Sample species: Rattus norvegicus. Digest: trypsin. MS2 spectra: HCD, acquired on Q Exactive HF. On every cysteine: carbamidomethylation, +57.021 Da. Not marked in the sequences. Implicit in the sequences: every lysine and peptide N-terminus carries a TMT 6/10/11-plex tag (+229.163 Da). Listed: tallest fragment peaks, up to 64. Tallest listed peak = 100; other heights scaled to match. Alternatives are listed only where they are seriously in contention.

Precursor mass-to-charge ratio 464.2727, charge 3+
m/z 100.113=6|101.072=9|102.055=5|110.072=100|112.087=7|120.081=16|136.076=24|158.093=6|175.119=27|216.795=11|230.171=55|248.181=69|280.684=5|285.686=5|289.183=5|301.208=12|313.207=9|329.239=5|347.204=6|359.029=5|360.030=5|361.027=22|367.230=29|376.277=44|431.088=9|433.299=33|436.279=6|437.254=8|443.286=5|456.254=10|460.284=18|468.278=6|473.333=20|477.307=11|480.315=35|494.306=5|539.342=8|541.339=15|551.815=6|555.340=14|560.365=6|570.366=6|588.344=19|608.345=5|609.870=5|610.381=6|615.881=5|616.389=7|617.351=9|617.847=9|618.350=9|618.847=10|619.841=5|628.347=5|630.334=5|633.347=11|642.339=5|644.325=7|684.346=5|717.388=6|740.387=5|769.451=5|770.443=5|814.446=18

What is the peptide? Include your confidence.
LHPPEDPK (strong, 90%)

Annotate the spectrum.
376.277 [y1], 473.333 [y2], 588.344 [y3], 717.388 [y4], 814.446 [y5], 456.254 [y6++], 480.315 [b2], 289.183 [b3++], 102.055 [immonium E], 110.072 [immonium H], 230.171 [intact tag]

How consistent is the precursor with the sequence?
Since the calculated m/z is 464.2747, the error works out to -4.3 ppm.

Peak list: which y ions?
y1, y2, y3, y4, y5 and y6.

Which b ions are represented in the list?
b2 and b3.